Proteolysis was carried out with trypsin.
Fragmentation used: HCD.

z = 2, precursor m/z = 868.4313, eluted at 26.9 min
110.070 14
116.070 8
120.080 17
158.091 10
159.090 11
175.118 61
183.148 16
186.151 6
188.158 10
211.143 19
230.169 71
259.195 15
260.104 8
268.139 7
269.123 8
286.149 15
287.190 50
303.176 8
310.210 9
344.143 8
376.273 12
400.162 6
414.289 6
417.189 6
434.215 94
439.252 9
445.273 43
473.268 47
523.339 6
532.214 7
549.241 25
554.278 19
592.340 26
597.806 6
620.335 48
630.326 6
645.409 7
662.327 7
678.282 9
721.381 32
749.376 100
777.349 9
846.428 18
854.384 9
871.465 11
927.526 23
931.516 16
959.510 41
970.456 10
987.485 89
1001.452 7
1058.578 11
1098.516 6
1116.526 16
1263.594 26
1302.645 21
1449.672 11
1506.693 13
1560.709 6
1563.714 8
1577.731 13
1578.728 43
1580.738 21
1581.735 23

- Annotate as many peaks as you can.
  175.118: y1 +R
303.176: y2 +Q
434.215: y3 +M
549.241: y4 +D
678.282: y5 +E
777.349: y6 +V
987.485: y8 +PL
1116.526: y9 +E
1263.594: y10 +F
1449.672: y11 +W
287.190: b1 +(tmt)-G
473.268: b2 +W
620.335: b3 +F
749.376: b4 +E
846.428: b5 +P
959.510: b6 +L
1058.578: b7 +V
1302.645: b9 +ED
158.091: y1-NH3
286.149: y2-NH3
417.189: y3-NH3
532.214: y4-NH3
970.456: y8-NH3
1098.516: y9-H2O
259.195: a1
445.273: a2
592.340: a3
721.381: a4
931.516: a6
183.148: int. PL-CO
211.143: int. PL
260.104: int. MQ
310.210: int. PLV
344.143: int. VED
439.252: int. EPLV
554.278: int. PLVED
120.080: imm F
159.090: imm W
230.169: cleaved tag

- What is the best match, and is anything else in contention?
  (tmt)-GWFEPLVEDMQR
Confidence in the match: 0.99

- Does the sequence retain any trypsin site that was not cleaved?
  There are none.

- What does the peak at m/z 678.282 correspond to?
  m/z 678.282 is identified as y5, representing the last 5 residues (EDMQR), charge 1+.